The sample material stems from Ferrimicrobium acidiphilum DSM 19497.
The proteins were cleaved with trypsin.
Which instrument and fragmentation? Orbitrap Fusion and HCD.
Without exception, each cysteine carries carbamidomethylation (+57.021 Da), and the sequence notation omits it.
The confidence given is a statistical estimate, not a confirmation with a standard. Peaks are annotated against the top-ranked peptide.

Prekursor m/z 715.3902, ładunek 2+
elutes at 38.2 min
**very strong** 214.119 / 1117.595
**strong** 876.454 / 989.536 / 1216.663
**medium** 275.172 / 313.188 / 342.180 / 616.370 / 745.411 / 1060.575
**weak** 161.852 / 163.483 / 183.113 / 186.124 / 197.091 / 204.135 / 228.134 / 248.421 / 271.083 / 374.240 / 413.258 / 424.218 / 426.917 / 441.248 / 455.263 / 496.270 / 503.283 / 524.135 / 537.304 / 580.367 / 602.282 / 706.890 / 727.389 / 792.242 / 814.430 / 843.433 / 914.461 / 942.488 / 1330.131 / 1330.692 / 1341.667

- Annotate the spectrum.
  m/z 186.12: a2
m/z 197.09: b2-NH3
m/z 204.14: y2
m/z 214.12: b2
m/z 228.13: int. VGA
m/z 275.17: y3
m/z 313.19: b3
m/z 342.18: int. NVGA
m/z 374.24: y4
m/z 424.22: b5-NH3
m/z 441.25: b5
m/z 503.28: y5
m/z 537.30: b6-NH3
m/z 616.37: y6
m/z 745.41: y7
m/z 876.45: y8
m/z 989.54: y9
m/z 1060.58: y10
m/z 1117.60: y11
m/z 1216.66: y12

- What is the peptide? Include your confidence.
  VNVGALMELEVAGK
Chance of being right: 0.99

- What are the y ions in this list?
  y2, y3, y4, y5, y6, y7, y8, y9, y10, y11 and y12.

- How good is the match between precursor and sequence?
  A theoretical m/z of 715.3896 puts the error at +0.8 ppm.